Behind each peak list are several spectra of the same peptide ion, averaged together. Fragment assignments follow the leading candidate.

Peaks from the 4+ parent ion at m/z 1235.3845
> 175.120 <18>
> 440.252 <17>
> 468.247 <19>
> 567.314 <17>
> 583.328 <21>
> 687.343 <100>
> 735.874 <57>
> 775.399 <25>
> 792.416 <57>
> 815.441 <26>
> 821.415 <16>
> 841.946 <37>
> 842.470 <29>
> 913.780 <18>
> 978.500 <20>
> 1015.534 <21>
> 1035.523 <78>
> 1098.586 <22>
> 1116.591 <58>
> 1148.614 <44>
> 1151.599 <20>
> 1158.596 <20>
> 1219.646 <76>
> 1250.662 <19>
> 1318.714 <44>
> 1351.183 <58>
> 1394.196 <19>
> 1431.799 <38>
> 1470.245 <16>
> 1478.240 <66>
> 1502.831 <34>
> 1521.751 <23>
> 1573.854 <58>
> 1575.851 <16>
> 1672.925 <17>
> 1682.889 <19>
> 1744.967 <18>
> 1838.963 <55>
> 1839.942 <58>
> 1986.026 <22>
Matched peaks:
| m/z | ion |
|---|---|
| 175.120 | y(1) +R |
| 687.343 | y(6) |
| 815.441 | y(7) +K |
| 978.500 | y(8) +Y |
| 1035.523 | y(9) +G |
| 1148.614 | y(10) +L |
| 1219.646 | y(11) +A |
| 1318.714 | y(12) +V |
| 1431.799 | y(13) +L |
| 1502.831 | y(14) +A |
| 1573.854 | y(15) +A |
| 1672.925 | y(16) +V |
| 1158.596 | y(22)^2+ |
| 1394.196 | y(27)^2+ |
| 1478.240 | y(29)^2+ +PA |
| 1521.751 | y(30)^2+ +S |
| 583.328 | b(5) |
| 1015.534 | b(9) |
| 1116.591 | b(10) +T |
| 735.874 | b(14)^2+ |
| 792.416 | b(15)^2+ +L |
| 1682.889 | b(16) +V |
| 841.946 | b(16)^2+ |
| 1098.586 | b(10)-H2O |
| 468.247 | int PAADL |
| 567.314 | int PAADLV |
Proposed sequence: FKGLHGDLFTPAADLVLTSPASPATDDAEQEAVAALVALGYKPQEASR (confidence 90%)
Modified residues: none | Formula: C220H345N57O72 | Calculated monoisotopic mass: 4937.5087 Da | Intensity explained: 72% | From protein: Holliday junction branch migration complex subunit RuvA (ruvA, P0A809) | Protein positions: 132-179 | Organism: Escherichia coli

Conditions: The specimen is from Escherichia coli. Fragmentation was done with HCD.